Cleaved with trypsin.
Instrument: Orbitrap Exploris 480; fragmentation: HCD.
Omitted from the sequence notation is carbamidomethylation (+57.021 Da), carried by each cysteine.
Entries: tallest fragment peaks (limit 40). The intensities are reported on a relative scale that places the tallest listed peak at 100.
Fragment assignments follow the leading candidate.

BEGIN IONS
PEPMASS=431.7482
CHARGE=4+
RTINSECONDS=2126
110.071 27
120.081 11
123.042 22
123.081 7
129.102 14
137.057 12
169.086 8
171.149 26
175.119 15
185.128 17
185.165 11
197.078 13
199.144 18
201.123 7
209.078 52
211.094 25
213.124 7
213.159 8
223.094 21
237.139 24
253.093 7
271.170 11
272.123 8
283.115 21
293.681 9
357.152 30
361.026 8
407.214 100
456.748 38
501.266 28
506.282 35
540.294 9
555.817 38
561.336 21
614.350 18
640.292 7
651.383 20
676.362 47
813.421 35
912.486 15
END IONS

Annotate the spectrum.
mz,ion
175.119,y1 +R
561.336,y5
676.362,y6 +D
813.421,y7 +H
407.214,y7 2+
912.486,y8 +V
456.748,y8 2+
506.282,y9 2+ +V
555.817,y10 2+ +V
501.266,b5
614.350,b6 +L
213.124,b2-NH3
171.149,internal-VV-CO
185.128,internal-LA
185.165,internal-VL-CO
199.144,internal-VV
213.159,internal-VL
253.093,internal-HD
272.123,internal-DGV
110.071,immonium H

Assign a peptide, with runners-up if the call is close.
TKDGVLVVVHDTTLAR
How sure: secure, 99%
Other candidates: none in contention